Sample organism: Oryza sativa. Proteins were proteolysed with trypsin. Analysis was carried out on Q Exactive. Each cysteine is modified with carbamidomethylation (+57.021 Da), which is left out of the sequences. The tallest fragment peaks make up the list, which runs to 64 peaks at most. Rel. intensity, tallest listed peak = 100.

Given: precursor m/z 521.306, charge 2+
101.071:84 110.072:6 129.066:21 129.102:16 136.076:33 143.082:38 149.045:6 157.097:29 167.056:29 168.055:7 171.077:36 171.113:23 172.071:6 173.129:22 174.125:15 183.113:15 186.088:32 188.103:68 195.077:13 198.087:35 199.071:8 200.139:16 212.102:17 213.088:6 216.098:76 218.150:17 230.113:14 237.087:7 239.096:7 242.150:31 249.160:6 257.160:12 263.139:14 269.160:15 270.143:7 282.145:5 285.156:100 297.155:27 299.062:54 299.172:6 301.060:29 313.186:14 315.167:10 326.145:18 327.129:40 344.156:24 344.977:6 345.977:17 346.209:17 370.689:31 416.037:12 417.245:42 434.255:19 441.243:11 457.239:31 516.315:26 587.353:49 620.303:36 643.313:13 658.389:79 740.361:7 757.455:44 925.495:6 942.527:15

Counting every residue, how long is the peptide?
11 residues.

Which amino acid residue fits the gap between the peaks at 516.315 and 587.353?
The distance between the peaks is 71.038, which fits the residue mass of alanine (A), 71.037.

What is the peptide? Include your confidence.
{"VGQVAAVAQAK": "high"}

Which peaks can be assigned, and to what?
285.156 b3, 101.071 imm(Q), 658.389 y7, 587.353 y6, 757.455 y8, 417.245 y4, 242.150 internal-VAA, 157.097 b2, 516.315 y5, 346.209 y3, 218.150 y2, 200.139 y2-H2O, 129.102 a2, 313.186 internal-AAVA, 257.160 a3, 299.172 internal-QVA

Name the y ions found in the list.
y2, y3, y4, y5, y6, y7 and y8.

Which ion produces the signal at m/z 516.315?
The signal at m/z 516.315 is annotated y5: the last 5 residues (VAQAK), charge 1+.

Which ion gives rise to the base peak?
m/z: 285.156 | Ion: b3 | Description: the first 3 residues (VGQ), charge 1+

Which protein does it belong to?
Phenylalanine ammonia-lyase (PAL, P14717), residues 51 to 61.